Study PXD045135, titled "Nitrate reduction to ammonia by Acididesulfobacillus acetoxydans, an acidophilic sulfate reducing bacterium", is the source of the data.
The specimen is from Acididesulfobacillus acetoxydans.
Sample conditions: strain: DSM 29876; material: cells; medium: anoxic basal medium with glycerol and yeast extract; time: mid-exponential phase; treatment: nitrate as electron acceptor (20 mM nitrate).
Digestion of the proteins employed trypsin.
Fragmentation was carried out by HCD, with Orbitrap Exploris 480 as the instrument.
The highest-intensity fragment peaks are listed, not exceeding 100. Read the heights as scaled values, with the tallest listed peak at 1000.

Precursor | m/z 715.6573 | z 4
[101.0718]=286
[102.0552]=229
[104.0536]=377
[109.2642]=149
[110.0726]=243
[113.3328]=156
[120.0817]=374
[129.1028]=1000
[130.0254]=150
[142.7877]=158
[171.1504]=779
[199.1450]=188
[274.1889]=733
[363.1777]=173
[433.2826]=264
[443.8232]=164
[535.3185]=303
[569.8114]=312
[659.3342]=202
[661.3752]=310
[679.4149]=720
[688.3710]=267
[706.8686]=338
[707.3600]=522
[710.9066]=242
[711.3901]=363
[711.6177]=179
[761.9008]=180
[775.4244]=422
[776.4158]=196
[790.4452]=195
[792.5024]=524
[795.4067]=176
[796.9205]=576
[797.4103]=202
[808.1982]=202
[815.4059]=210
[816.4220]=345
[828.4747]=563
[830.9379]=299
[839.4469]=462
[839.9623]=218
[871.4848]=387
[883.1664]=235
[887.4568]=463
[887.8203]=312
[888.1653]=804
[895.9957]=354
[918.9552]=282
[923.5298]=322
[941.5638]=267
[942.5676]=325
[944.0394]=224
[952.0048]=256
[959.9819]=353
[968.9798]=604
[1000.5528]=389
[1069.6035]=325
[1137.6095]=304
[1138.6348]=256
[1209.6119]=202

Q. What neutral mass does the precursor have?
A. Subtract 1.00728 from the m/z and multiply the result by 4: 2858.600 Da.

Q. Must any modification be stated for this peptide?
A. No, there is none to report.

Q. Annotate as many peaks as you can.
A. a2 = 171.1504; y2 = 274.1889; b8 = 828.4747; y8 = 887.4568; y15^2 = 839.4469; y14^2 = 775.4244; y9 = 1000.5528; prec-NH3^4 = 711.3901; y16^2 = 895.9957; y7 = 816.4220; b10 = 1069.6035; b9-H2O = 923.5298; y24^3 = 887.8203; y12^2 = 661.3752; y10 = 1137.6095; b10^2 = 535.3185; y15-NH3^2 = 830.9379; imm(Q) = 101.0718; y6 = 688.3710; b9 = 941.5638; imm(H) = 110.0726; y13^2 = 710.9066; imm(E) = 102.0552; b2 = 199.1450

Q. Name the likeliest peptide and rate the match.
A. VVAARPYAIQLQEVLAHLAQAEVDVR
Est. probability: 99%
Also possible: none in contention
Likely co-fragmented peptide: KVDEAYNFVRDLAAEGGTMLFVGTKK (4+, m/z 715.63): y4 = 433.2826; y6 = 679.4149; y7 = 792.5024; y11 = 1138.6348